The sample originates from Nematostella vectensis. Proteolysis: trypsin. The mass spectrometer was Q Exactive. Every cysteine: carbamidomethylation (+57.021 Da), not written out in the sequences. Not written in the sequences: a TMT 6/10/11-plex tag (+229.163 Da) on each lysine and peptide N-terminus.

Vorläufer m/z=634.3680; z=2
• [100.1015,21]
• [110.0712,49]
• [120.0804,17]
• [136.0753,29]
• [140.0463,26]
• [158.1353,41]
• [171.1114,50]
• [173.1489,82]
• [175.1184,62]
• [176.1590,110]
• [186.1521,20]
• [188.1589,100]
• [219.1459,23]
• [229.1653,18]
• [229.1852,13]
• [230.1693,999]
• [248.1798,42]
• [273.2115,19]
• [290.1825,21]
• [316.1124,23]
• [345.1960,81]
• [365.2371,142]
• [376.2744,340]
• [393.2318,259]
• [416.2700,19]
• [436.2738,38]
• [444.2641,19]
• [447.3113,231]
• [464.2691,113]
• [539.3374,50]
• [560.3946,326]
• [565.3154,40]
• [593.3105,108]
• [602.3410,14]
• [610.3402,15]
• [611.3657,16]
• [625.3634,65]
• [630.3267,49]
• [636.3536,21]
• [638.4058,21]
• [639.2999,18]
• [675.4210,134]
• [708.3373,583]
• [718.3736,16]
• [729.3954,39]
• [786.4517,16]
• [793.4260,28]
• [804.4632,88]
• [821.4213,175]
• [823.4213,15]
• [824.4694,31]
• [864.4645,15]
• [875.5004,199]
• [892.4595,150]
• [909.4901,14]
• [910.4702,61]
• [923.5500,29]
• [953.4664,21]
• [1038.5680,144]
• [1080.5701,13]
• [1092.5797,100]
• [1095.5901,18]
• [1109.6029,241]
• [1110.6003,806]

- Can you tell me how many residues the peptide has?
  7 amino acid residues.

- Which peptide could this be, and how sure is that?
  #1 YAEDIAK (0.99)

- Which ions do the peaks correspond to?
  376.2744 y_1 +K, 447.3113 y_2 +A, 560.3946 y_3 +I, 675.4210 y_4 +D, 804.4632 y_5 +E, 875.5004 y_6 +A, 393.2318 b_1 +Y, 464.2691 b_2 +A, 593.3105 b_3 +E, 708.3373 b_4 +D, 821.4213 b_5 +I, 892.4595 b_6 +A, 786.4517 y_5-H2O, 365.2371 a_1, 436.2738 a_2, 565.3154 a_3, 793.4260 a_5, 864.4645 a_6, 625.3634 parent-H2O++, 316.1124 int(AED), 136.0753 imm. Y, 230.1693 whole tag

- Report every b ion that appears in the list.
  b1, b2, b3, b4, b5 and b6.